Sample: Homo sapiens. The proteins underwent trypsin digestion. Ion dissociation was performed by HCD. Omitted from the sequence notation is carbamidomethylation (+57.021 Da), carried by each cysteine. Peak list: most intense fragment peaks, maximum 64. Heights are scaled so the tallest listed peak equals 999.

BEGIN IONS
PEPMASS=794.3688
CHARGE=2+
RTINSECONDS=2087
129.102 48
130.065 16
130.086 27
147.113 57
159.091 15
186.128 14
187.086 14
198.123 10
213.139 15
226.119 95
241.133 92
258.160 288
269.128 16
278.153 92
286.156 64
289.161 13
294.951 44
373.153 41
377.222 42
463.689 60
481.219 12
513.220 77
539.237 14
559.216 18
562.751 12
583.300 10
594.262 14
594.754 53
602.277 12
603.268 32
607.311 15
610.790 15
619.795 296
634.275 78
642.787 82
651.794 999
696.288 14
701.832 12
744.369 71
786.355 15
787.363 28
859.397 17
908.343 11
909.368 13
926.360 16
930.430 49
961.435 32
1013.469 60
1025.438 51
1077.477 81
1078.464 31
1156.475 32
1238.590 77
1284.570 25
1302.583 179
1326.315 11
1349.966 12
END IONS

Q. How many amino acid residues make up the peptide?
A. 13 residues in total.

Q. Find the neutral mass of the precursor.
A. 1586.723 Da, obtained as 2 × (m/z − 1.00728).

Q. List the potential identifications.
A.
#1 WVPQM[+15.9949]ADHTEVMK 0.99

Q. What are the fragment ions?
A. 129.102 is y(1)-H2O, 130.086 is y(1)-NH3, 147.113 is y(1), 159.091 is imm(W), 198.123 is internal-PQ-CO, 226.119 is internal-PQ, 258.160 is a(2), 278.153 is y(2), 286.156 is b(2), 373.153 is internal-PQM[+15.9949], 377.222 is y(3), 539.237 is y(9)²⁺, 559.216 is internal-PQM[+15.9949]AD, 594.262 is y(10)-H2O²⁺, 594.754 is y(10)-NH3²⁺, 603.268 is y(10)²⁺, 607.311 is y(5), 619.795 is y(11)-CH4SO²⁺, 642.787 is y(11)-H2O²⁺, 651.794 is y(11)²⁺, 744.369 is y(6), 859.397 is y(7), 930.430 is y(8), 1013.469 is y(9)-CH4SO, 1077.477 is y(9), 1238.590 is y(11)-CH4SO, 1284.570 is y(11)-H2O, 1302.583 is y(11)

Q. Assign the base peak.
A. m/z: 651.794 | Ion: y(11)²⁺ | Description: the last 11 residues (PQMADHTEVMK), charge 2+

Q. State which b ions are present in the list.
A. b2.

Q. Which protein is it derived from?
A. 3-hydroxy-3-methylglutaryl-CoA lyase, cytoplasmic (HMGCLL1, Q8TB92), residues 126 to 138.

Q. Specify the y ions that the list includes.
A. y1, y2, y3, y5, y6, y7, y8, y9, y10 and y11.